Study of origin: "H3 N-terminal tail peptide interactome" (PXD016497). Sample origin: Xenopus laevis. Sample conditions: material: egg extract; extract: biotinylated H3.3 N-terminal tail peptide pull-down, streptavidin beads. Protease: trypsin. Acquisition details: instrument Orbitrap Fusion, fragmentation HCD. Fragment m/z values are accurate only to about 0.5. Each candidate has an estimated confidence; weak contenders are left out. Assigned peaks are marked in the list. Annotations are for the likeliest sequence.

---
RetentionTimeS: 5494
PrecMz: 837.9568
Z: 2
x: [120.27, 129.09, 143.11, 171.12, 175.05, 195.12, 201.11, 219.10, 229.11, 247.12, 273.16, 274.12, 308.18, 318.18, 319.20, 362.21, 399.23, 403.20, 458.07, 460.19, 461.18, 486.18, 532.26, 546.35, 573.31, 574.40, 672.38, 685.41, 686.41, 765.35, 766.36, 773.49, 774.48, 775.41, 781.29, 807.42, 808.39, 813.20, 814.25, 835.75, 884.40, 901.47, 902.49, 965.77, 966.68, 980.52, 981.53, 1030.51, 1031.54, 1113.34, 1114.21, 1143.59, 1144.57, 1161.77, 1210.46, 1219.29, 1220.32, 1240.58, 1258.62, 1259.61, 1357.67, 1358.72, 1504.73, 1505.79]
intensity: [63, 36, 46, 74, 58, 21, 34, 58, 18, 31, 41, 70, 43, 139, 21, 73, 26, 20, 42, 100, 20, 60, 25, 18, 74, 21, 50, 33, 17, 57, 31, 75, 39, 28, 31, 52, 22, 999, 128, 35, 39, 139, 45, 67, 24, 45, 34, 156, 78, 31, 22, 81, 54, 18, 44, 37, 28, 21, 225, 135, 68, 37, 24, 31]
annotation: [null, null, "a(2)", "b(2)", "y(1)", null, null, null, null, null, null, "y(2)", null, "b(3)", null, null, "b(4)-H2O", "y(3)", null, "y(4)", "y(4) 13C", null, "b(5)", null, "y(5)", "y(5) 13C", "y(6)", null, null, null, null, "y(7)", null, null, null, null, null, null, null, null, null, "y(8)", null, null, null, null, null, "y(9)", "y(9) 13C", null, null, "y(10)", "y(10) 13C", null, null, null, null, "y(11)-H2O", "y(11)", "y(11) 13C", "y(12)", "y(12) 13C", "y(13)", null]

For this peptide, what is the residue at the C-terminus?
It is arginine (R).

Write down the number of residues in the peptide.
It contains 15 residues.

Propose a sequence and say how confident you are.
AVFVDLEQTVIGEVR
Chance of being right: 99%